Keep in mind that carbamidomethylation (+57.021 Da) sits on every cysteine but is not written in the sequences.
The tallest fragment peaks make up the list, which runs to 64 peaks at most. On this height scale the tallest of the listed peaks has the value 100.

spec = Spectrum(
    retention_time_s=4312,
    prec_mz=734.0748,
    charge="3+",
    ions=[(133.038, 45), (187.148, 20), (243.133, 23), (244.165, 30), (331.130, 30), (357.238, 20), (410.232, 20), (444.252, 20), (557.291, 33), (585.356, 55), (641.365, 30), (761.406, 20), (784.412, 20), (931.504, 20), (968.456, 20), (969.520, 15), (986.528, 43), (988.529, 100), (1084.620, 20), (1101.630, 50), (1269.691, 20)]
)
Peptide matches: not identified

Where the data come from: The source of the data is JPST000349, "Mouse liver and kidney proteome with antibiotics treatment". In terms of species, the sample is from Mus musculus. Digested with trypsin. Mass spectrometer used: TripleTOF 5600.